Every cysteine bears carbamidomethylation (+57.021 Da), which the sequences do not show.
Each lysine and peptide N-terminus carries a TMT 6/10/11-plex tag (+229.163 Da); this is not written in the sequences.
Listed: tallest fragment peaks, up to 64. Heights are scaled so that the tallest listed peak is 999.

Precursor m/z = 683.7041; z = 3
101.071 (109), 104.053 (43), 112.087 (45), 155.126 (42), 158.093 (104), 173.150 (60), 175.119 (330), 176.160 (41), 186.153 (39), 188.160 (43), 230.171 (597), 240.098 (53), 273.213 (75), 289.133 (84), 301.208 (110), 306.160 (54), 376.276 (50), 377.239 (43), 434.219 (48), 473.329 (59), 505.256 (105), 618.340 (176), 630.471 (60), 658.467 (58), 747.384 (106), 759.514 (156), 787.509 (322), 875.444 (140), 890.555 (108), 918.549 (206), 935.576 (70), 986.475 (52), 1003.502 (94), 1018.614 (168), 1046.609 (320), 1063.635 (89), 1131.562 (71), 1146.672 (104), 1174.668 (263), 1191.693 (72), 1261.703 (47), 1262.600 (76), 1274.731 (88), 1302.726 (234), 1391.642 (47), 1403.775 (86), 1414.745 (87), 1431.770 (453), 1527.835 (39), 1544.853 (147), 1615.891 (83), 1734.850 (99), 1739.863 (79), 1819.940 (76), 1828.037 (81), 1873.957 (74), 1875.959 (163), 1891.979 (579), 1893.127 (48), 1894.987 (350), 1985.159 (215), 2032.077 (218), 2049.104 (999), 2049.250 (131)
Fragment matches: {"immonium Q": 101.071, "immonium M": 104.053, "immonium R-NH3": 112.087, "y1-NH3": 158.093, "y1": 175.119, "whole tag": 230.171, "a1": 273.213, "y2-NH3": 289.133, "b1": 301.208, "y2": 306.160, "y3": 434.219, "y4": 505.256, "y5": 618.340, "a2": 630.471, "b2": 658.467, "y6": 747.384, "a3": 759.514, "b3": 787.509, "y7": 875.444, "a4": 890.555, "b4": 918.549, "y8-NH3": 986.475, "y8": 1003.502, "a5": 1018.614, "b5": 1046.609, "y9": 1131.562, "a6": 1146.672, "b6": 1174.668, "y10": 1262.600, "a7": 1274.731, "b7": 1302.726, "y11": 1391.642, "a8": 1403.775, "b8-NH3": 1414.745, "b8": 1431.770, "b9-NH3": 1527.835, "b9": 1544.853, "b10": 1615.891, "precursor": 2049.104}
Peptide: AKEMQQQELAQMR
ID confidence: 99%
PTMs: only the fixed ones; Precursor error: -0.4 ppm; Matched intensity: 70%; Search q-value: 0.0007; From protein: Transcription initiation factor TFIID subunit 4 (TAF4, O00268); Protein positions: 988-1000; Taxon: Homo sapiens; Neutral mass: 2048.090 Da

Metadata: Sample organism: Homo sapiens. Tryptic digestion, TMT 10-plex labelling of eight samples, pooling, basic reversed-phase HPLC into 12 fractions; each fraction analysed directly for proteome and after phosphopeptide enrichment; HCD on Q Exactive HF-X; MaxQuant/Andromeda peak lists. Sample conditions: strain: iPSC line with NKX2-1 GFP and SFTPC tdTomato reporters; material: iPSC-derived alveolar epithelial type 2 cells; genotype: doxycycline-inducible KRAS G12D in AAVS1; extract: whole proteome; tmt mix: doxycycline vs vehicle. Proteins were digested with trypsin. The instrument used was Q Exactive HF-X. Fragment peaks have been charge-reduced to 1+ wherever their charge could be determined.